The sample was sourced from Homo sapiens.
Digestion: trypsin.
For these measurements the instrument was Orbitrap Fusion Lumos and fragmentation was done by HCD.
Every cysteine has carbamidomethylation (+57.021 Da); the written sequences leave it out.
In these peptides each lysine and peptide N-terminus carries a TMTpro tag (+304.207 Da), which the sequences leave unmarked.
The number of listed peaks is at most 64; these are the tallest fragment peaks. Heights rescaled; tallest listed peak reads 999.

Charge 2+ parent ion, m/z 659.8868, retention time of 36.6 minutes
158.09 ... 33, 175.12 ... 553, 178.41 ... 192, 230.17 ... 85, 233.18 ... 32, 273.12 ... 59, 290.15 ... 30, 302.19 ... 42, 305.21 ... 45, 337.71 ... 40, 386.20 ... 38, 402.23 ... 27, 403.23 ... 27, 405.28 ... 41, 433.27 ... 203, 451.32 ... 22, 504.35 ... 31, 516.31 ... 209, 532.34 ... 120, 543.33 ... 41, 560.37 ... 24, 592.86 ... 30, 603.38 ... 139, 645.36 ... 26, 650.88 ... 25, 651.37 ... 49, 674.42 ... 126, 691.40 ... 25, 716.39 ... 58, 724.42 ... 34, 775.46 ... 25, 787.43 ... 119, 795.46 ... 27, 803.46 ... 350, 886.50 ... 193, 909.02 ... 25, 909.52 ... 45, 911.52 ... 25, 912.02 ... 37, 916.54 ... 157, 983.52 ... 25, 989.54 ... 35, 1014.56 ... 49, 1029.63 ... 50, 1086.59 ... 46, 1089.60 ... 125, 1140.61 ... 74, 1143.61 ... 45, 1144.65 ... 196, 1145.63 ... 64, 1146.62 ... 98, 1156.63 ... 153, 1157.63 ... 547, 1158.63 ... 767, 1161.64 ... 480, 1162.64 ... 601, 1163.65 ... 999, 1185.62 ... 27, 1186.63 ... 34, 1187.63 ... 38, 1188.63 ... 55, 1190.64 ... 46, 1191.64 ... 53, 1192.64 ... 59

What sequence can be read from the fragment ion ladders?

Precursor: m/z 659.8868; charge: 2+; neutral mass: 1317.759 Da.

In the y series, reading runs from the C-terminus and begins at water plus a proton (19.018):
y1 175.12: +156.10 = R
y2 290.15: +115.03 = D
y3 403.23: +113.08 = L/I
y4 516.31: +113.08 = L/I
y5 645.36: +129.05 = E
y6 716.39: +71.03 = A
y7 787.43: +71.04 = A
y8 886.50: +99.07 = V
From: last y ion; to: whole peptide (MH+); difference: 432.27 = Q with the terminal +304.21

b-ion ladder, read starting at the N-terminus, from a single proton (1.007):
b1 433.27: +432.26 = Q with the terminal +304.21
b2 532.34: +99.07 = V
b3 603.38: +71.04 = A
b4 674.42: +71.04 = A
b5 803.46: +129.04 = E
b6 916.54: +113.08 = L/I
b7 1029.63: +113.09 = L/I
b8 1144.65: +115.02 = D
What is left from the last b ion to MH+ less water: 156.11 = R

The match is QVAAELLDR (calculated mass 1317.758 Da). These steps cannot tell L from I.

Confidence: 99%
Fragment matches: {"158.09": "y1-NH3", "175.12": "y1", "273.12": "y2-NH3", "290.15": "y2", "305.21": "intact tag", "386.20": "y3-NH3", "403.23": "y3", "405.28": "a1", "433.27": "b1", "504.35": "a2", "516.31": "y4", "532.34": "b2", "603.38": "b3", "645.36": "y5", "650.88": "parent-H2O^2", "651.37": "parent-NH3^2", "674.42": "b4", "716.39": "y6", "775.46": "a5", "787.43": "y7", "803.46": "b5", "886.50": "y8", "916.54": "b6", "1029.63": "b7", "1144.65": "b8"}